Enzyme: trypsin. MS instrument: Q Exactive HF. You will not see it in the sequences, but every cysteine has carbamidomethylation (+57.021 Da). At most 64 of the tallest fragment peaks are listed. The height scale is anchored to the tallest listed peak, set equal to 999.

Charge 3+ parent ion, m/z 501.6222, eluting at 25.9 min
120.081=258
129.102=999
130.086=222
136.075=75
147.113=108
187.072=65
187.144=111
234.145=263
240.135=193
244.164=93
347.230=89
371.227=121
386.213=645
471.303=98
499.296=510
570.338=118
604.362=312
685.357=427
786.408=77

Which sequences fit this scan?
RTQLADTLEKISK
Reliability: very strong, 99%

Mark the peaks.
129.102 y1-H2O+, 130.086 y1-NH3+, 147.113 y1+, 187.072 int AD, 234.145 y2+, 347.230 y3+, 371.227 int LEK, 386.213 b3+, 471.303 a4+, 499.296 b4+, 570.338 b5+, 604.362 y5+, 685.357 b6+, 786.408 b7+

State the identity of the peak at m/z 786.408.
The signal at m/z 786.408 corresponds to b7+, namely the first 7 residues (RTQLADT), charge 1+.

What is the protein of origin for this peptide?
Scol-GGT (A0A646QER6, Hemiscolopendra marginata), residues 213 to 225; the same sequence is also encoded elsewhere (other genes: 1).

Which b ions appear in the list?
b3, b4, b5, b6 and b7.